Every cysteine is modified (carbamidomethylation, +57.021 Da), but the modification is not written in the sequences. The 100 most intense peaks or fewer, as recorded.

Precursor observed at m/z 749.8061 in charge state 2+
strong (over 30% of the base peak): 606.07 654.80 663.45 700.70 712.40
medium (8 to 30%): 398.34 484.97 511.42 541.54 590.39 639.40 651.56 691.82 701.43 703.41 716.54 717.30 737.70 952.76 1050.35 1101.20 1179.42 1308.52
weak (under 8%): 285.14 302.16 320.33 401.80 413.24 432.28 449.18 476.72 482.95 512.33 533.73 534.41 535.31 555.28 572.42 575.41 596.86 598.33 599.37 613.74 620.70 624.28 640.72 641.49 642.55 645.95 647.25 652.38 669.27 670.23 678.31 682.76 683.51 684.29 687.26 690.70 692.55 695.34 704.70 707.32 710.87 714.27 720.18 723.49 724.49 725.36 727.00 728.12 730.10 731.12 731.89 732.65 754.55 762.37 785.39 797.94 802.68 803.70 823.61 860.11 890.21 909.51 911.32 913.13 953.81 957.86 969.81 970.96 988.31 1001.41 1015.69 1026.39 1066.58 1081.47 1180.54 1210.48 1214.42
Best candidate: RGALLQDS[Phospho]EEEDG - 99%
PTMs: phosphorylation on S8 | Molecular formula: C56H92N17O29P | Calculated monoisotopic mass: 1497.5984 Da | Mass error: -0.5 ppm | Bond coverage: 9 of 12 | Measured neutral mass: 1497.598 Da | Residues the ladder does not order: R1-A3, S8-E9
Peak labels:
- y4, 449.18
- y7, 860.11
- y8, 988.31
- y9, 1101.20
- y10, 1214.42
- b4, 398.34
- b5, 511.42
- b6, 639.40
- b7, 754.55
- b9, 1050.35
- b10, 1179.42
- b10++, 590.39
- b11, 1308.52
- b11++, 654.80
- b12++, 712.40
- y3-H2O, 302.16
- y6-H3PO4, 647.25
- y7-H3PO4, 762.37
- y8-H3PO4, 890.21
- b8-H3PO4, 823.61
- b10-H3PO4, 1081.47
- b10-H3PO4++, 541.54
- b11-H3PO4, 1210.48
- b11-H3PO4++, 606.07
- b12-H3PO4++, 663.45
- prec-H3PO4++, 700.70
- b5 M+1, 512.33
- b10 M+1, 1180.54

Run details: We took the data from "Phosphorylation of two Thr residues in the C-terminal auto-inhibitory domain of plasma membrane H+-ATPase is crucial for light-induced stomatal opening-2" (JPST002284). Derived from Arabidopsis thaliana. The digestion used trypsin. The mass spectrometer used for acquisition was LTQ Orbitrap. Fragment m/z values are accurate only to about 0.5.